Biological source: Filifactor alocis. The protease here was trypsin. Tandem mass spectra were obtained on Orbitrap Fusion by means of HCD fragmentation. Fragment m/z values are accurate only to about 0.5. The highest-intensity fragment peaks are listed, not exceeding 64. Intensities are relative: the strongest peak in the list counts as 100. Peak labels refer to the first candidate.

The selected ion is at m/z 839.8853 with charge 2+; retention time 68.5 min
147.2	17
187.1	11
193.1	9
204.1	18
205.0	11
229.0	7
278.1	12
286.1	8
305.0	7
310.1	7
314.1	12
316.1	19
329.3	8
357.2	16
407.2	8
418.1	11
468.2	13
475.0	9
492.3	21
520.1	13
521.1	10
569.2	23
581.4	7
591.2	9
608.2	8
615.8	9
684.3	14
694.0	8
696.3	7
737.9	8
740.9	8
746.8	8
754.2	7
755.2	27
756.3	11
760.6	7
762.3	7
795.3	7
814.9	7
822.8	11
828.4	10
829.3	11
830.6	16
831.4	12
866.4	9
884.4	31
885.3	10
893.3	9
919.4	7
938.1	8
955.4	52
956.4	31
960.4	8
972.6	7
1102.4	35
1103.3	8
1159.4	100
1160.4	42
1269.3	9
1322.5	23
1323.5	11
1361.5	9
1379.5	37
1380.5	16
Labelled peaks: 147.2: y1 +K, 204.1: y2 +G, 468.2: y4 +TY, 569.2: y5 +T, 684.3: y6 +D, 755.2: y7 +A, 884.4: y8 +E, 955.4: y9 +A, 1102.4: y10 +F, 1159.4: y11 +G, 1322.5: y12 +Y, 1379.5: y13 +G, 746.8: y14++ +I, 357.2: b4, 520.1: b5 +Y, 795.3: b8 +GFA, 866.4: y8-H2O, 1361.5: y13-H2O, 737.9: y14-H2O++, 492.3: a5, 696.3: a7, 187.1: b2 or y2-NH3, 756.3: y7 iso1, 885.3: y8 iso1, 956.4: y9 iso1, 1103.3: y10 iso1, 1160.4: y11 iso1, 1323.5: y12 iso1, 1380.5: y13 iso1
Ranking:
- ADIGYGFAEADTTYGK - 99%
Matched intensity: 66%; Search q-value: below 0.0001; Source protein: Small ribosomal subunit protein uS3 (rpsC, D6GQ66); Precursor neutral mass: 1677.756 Da